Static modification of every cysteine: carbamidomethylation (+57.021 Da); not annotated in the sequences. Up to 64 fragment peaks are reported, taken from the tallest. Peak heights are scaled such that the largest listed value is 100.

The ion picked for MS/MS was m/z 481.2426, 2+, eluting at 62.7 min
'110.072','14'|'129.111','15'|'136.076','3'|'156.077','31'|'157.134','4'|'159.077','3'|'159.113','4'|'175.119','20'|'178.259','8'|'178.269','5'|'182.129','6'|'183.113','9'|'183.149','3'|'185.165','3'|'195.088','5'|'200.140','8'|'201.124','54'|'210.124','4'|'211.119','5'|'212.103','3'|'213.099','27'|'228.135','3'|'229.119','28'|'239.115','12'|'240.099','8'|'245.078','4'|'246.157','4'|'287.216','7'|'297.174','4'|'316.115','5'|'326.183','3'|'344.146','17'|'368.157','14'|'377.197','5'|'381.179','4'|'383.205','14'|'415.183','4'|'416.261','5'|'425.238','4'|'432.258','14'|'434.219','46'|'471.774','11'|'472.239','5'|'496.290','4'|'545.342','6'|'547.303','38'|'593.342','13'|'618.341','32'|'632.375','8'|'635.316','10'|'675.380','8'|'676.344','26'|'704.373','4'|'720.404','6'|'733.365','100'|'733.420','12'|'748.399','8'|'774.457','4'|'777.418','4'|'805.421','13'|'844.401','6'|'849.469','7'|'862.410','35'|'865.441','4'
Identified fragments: 175.119 y1, 201.124 a2, 229.119 b2, 245.078 internal ED, 246.157 y2, 316.115 internal EDA, 344.146 b3, 377.197 y3, 415.183 b4, 434.219 y4, 472.239 prec-H2O^2+, 547.303 y5, 618.341 y6, 733.365 y7, 844.401 y8-H2O, 862.410 y8
Putative peptide: VEDALGMAR
Probability: 99%
Modified residues: none | Error: +0.8 ppm | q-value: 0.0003 | Stretches of unproven order: none

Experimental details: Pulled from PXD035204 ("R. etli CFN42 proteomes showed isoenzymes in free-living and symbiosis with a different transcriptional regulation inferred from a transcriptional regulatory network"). The sample originates from Rhizobium etli CFN 42. Sample conditions: strain: CFN42; material: free-living cells; setting: free-living culture; time: 6 h growth; medium: minimal medium with ammonium chloride and succinate. Digested with trypsin. Fragment spectra were generated by HCD and measured on LTQ.